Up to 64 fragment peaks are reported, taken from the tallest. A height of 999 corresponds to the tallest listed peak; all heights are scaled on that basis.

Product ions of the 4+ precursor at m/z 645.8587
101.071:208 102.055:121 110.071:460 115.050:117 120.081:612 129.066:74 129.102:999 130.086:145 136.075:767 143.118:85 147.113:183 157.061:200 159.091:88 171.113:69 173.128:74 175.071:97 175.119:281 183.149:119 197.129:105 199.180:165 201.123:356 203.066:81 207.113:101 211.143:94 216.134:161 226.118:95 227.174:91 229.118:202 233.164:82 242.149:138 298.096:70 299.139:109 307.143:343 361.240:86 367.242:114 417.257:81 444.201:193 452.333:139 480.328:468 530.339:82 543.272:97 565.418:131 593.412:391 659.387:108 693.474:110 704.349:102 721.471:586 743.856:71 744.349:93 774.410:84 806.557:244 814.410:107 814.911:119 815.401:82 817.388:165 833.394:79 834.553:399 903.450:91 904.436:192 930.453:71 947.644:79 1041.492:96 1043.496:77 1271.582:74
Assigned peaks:
101.071 immonium Q
102.055 immonium E
110.071 immonium H
120.081 immonium F
129.102 y1-H2O
130.086 y1-NH3
147.113 y1
175.119 b3-H2O²⁺
183.149 int. PL-CO
199.180 int. LI-CO
211.143 int. PL
216.134 int. SK
227.174 int. LI
242.149 int. LQ
298.096 int. HC[Carbamidomethyl]
307.143 y2
361.240 b6²⁺
367.242 b3
444.201 y3
452.333 a4
480.328 b4
565.418 a5
593.412 b5
693.474 a6
704.349 y5
721.471 b6
743.856 y12²⁺
806.557 a7
817.388 y13²⁺
833.394 y6
834.553 b7
904.436 y7
947.644 b8
1041.492 y8
1271.582 y10
Proposed peptide: RPLILQLIFSKTEHAEFLHC[Carbamidomethyl]K
Match confidence: very high, 99%
Other candidates: -
Mods: carbamidomethylation on C20
Molecular formula: C119H190N32O30S
Calculated mass: 2579.4046 Da
Share of listed intensity explained: 68%
From protein: Dynamin-2 (DNM2, P50570)
Species: Homo sapiens
Measured neutral mass: 2579.406 Da

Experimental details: In terms of species, the sample is from Homo sapiens. Sample conditions: material: fibroblast cells; treatment: interleukin 1-beta; extract: nuclear protein fraction; method: data-dependent LC-MS/MS, Q Exactive, label-free. Proteolytic enzyme: trypsin. Fragmentation method: HCD.